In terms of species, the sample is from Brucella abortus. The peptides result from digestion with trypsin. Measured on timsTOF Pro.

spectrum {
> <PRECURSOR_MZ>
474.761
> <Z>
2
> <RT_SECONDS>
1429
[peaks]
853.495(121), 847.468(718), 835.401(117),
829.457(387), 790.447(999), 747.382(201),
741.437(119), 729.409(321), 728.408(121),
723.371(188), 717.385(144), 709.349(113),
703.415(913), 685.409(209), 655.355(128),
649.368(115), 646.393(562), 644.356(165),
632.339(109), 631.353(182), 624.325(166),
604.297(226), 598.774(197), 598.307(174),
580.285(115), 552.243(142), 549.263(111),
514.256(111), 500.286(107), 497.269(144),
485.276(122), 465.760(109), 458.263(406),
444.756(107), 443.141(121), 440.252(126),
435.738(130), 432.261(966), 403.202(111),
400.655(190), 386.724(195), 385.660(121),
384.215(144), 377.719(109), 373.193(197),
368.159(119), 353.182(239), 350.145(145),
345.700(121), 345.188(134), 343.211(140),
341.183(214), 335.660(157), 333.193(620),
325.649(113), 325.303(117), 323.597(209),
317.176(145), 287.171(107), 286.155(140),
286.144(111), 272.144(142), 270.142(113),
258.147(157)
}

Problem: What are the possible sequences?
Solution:
1. TGSGTIVWK | 99%

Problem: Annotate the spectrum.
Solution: 790.447 y_7, 432.261 y_3, 703.415 y_6, 847.468 y_8, 333.193 y_2, 646.393 y_5, 829.457 y_8-18, 685.409 y_6-18, 386.724 y_7-18^2, 286.155 internal-VW, 465.760 p-18^2, 500.286 internal-TIVW

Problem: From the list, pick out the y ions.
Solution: y2, y3, y5, y6, y7 and y8.

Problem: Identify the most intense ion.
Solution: The ion at m/z 790.447 is y_7, corresponding to the last 7 residues (SGTIVWK), charge 1+.

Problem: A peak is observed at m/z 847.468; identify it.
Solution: The peak at m/z 847.468 is the ion y_8, which here means the last 8 residues (GSGTIVWK), charge 1+.